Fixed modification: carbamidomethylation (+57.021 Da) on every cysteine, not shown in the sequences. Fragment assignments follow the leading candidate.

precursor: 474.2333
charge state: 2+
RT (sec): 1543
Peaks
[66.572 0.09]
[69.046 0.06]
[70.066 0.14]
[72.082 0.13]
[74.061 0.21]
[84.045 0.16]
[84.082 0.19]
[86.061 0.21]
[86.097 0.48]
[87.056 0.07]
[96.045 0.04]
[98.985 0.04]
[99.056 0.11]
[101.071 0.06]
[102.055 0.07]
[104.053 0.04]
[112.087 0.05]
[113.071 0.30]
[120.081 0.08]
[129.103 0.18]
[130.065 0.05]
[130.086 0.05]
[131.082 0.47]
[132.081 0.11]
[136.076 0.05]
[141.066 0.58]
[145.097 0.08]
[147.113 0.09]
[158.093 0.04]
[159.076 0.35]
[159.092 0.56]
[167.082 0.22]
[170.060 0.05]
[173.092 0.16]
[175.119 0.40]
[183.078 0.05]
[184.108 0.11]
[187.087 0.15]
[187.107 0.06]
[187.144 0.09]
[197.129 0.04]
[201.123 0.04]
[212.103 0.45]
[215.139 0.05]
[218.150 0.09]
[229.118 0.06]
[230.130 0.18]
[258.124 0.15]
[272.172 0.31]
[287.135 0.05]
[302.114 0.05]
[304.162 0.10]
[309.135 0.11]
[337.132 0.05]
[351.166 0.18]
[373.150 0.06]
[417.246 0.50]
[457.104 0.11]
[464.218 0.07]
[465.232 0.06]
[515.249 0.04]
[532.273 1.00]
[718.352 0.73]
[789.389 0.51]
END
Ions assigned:
* 175.119 = y1 +R
* 304.162 = y2 +E
* 417.246 = y3 +L
* 532.273 = y4 +D
* 718.352 = y5 +W
* 789.389 = y6 +A
* 159.076 = b2 +GT
* 158.093 = y1-NH3
* 287.135 = y2-NH3
* 515.249 = y4-NH3
* 258.124 = y4-NH3^2
* 351.166 = y5-NH3^2
* 141.066 = b2-H2O
* 212.103 = b3-H2O
* 131.082 = a2
* 465.232 = parent-H2O^2
* 145.097 = int TA-CO
* 173.092 = int TA
* 201.123 = int DL-CO
* 229.118 = int DL
* 302.114 = int WD
* 373.150 = int AWD
* 74.061 = immonium T
* 84.045 = immonium E-H2O
* 86.097 = immonium L/I
* 102.055 = immonium E
* 112.087 = immonium R-NH3
* 159.092 = immonium W
Best hit: GTAWDLER
Reliability: high, 99%
Not ruled out: nothing close
Chemical formula: C41H62N12O14
Monoisotopic mass: 946.4508 Da
Precursor mass error: +1.3 ppm
Matched intensity: 66%
Bonds covered: 6 of 7
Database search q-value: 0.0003
Species: Myxococcus xanthus
Order not shown by the fragments: G1-T2

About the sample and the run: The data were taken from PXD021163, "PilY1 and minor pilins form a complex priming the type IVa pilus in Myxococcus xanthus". The origin of the sample is Myxococcus xanthus DK 1622. Enzymatic digestion was performed using trypsin. MS/MS acquired on Q Exactive.